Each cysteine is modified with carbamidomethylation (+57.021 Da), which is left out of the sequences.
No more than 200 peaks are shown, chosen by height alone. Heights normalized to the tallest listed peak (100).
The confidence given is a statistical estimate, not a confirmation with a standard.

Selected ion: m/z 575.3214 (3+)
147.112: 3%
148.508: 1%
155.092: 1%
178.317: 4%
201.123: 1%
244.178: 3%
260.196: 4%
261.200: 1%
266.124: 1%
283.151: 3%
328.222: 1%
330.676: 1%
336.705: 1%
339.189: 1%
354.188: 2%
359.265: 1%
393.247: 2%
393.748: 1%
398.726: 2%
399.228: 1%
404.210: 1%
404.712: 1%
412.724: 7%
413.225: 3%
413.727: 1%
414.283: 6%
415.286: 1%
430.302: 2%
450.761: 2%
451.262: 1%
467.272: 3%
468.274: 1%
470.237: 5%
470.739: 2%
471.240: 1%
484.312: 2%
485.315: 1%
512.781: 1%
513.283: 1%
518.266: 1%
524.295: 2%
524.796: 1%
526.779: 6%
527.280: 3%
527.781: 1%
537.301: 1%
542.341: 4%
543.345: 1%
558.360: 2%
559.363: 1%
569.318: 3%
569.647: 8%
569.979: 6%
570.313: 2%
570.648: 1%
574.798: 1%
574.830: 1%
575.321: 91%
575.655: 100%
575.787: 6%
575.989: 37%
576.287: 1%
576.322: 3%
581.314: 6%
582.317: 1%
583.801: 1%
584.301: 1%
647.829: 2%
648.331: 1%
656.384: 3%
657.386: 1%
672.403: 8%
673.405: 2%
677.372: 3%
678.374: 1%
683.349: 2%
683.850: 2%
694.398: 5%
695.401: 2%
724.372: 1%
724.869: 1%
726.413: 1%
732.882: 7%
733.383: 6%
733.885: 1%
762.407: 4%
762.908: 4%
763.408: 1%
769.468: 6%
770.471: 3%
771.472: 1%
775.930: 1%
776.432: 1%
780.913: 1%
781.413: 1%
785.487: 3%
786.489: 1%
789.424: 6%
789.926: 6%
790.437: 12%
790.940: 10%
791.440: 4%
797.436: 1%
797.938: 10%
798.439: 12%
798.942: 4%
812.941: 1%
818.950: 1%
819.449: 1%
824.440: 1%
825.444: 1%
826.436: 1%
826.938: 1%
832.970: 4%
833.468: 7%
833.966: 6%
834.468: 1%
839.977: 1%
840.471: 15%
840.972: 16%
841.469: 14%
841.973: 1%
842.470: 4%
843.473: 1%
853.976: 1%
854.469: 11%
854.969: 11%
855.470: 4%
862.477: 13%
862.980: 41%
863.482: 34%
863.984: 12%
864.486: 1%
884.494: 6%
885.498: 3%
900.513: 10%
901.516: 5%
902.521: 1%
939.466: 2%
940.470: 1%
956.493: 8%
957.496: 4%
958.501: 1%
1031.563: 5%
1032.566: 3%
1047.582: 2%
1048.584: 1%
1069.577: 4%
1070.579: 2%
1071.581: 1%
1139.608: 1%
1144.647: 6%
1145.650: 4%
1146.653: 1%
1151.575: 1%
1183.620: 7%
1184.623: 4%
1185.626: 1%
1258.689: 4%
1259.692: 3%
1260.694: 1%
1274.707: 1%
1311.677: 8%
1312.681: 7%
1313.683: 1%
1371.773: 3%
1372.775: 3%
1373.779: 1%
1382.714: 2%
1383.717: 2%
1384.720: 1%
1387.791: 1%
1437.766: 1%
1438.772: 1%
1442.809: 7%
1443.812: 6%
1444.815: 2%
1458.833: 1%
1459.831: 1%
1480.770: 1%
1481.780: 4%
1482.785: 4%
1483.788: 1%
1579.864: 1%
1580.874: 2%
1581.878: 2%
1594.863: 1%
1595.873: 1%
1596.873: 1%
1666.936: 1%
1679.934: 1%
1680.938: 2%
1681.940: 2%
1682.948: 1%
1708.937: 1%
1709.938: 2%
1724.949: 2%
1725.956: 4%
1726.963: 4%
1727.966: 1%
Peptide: AGHALNLFDLNQAVLK
Assignment confidence: 99%
Molecular formula: C78H126N22O22; Mass error: +0.4 ppm; Matched intensity: 72%; Observed mass: 1722.942 Da
Marked peaks: {"147.11": "y1", "260.20": "y2", "359.27": "y3", "430.30": "y4", "558.36": "y5", "672.40": "y6", "336.71": "y6(2+)", "785.49": "y7", "393.25": "y7(2+)", "900.51": "y8", "450.76": "y8(2+)", "1047.58": "y9", "524.30": "y9(2+)", "1274.71": "y11", "1387.79": "y12", "1458.83": "y13", "244.18": "z2", "414.28": "z4", "542.34": "z5", "656.38": "z6", "769.47": "z7", "884.49": "z8", "1031.56": "z9", "1144.65": "z10", "1258.69": "z11", "1371.77": "z12", "1442.81": "z13", "1579.86": "z14", "790.44": "z14(2+)", "818.95": "z15(2+)", "266.12": "b3", "677.37": "b7", "339.19": "b7(2+)", "824.44": "b8", "412.72": "b8(2+)", "939.47": "b9", "470.24": "b9(2+)", "526.78": "b10(2+)", "583.80": "b11(2+)", "647.83": "b12(2+)", "683.35": "b13(2+)", "732.88": "b14(2+)", "789.42": "b15(2+)", "283.15": "c3", "354.19": "c4", "467.27": "c5", "581.31": "c6", "694.40": "c7", "956.49": "c9", "1069.58": "c10", "1183.62": "c11", "1311.68": "c12", "1382.71": "c13", "1481.78": "c14", "1594.86": "c15", "797.94": "c15(2+)", "770.47": "z7+H", "885.50": "z8+H", "1032.57": "z9+H", "1145.65": "z10+H", "1259.69": "z11+H", "1372.78": "z12+H", "1443.81": "z13+H", "1580.87": "z14+H", "330.68": "b7-NH3(2+)", "404.21": "b8-NH3(2+)", "518.27": "b10-NH3(2+)", "724.37": "b14-NH3(2+)", "780.91": "b15-NH3(2+)", "1480.77": "c14-H", "569.32": "precursor-H2O(3+)", "569.65": "precursor-NH3(3+)", "575.32": "precursor(3+)", "862.48": "precursor(2+)", "261.20": "y2 M+1", "393.75": "y7(2+) M+1", "404.71": "b8-NH3(2+) M+1", "413.23": "b8(2+) M+1", "413.73": "b8(2+) M+2", "415.29": "z4 M+1", "451.26": "y8(2+) M+1", "468.27": "c5 M+1", "470.74": "b9(2+) M+1", "471.24": "b9(2+) M+2", "524.80": "y9(2+) M+1", "527.28": "b10(2+) M+1", "527.78": "b10(2+) M+2", "543.35": "z5 M+1", "559.36": "y5 M+1", "569.98": "precursor-NH3(3+) M+1", "570.31": "precursor-NH3(3+) M+2", "570.65": "precursor-NH3(3+) M+3", "575.66": "precursor(3+) M+1", "575.99": "precursor(3+) M+2", "576.32": "precursor(3+) M+3", "582.32": "c6 M+1", "584.30": "b11(2+) M+1", "648.33": "b12(2+) M+1", "657.39": "z6 M+1", "673.41": "y6 M+1", "678.37": "b7 M+1", "683.85": "b13(2+) M+1", "695.40": "c7 M+1", "724.87": "b14-NH3(2+) M+1", "733.38": "b14(2+) M+1", "733.89": "b14(2+) M+2", "771.47": "z7+H M+1", "781.41": "b15-NH3(2+) M+1", "786.49": "y7 M+1", "789.93": "b15(2+) M+1", "790.94": "z14(2+) M+1", "791.44": "z14(2+) M+2", "798.44": "c15(2+) M+1", "798.94": "c15(2+) M+2", "819.45": "z15(2+) M+1", "825.44": "b8 M+1", "901.52": "y8 M+1", "902.52": "y8 M+2", "940.47": "b9 M+1", "957.50": "c9 M+1", "958.50": "c9 M+2", "1048.58": "y9 M+1", "1070.58": "c10 M+1", "1071.58": "c10 M+2", "1146.65": "z10+H M+1", "1184.62": "c11 M+1", "1185.63": "c11 M+2", "1260.69": "z11+H M+1", "1312.68": "c12 M+1", "1313.68": "c12 M+2", "1373.78": "z12+H M+1", "1383.72": "c13 M+1", "1384.72": "c13 M+2", "1444.82": "z13+H M+1", "1459.83": "y13 M+1", "1482.79": "c14 M+1", "1483.79": "c14 M+2", "1581.88": "z14+H M+1"}

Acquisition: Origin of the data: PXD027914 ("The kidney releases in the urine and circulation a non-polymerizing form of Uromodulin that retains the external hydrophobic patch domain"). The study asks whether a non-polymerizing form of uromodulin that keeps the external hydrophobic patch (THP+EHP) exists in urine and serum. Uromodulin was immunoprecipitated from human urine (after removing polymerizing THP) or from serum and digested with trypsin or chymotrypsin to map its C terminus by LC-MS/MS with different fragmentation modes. Conditions of this sample: organism: Homo sapiens; method: Orbitrap Fusion Lumos, trypsin digest, EThcD. Peptides were generated by digestion with trypsin. The technique used to fragment the peptides was EThcD.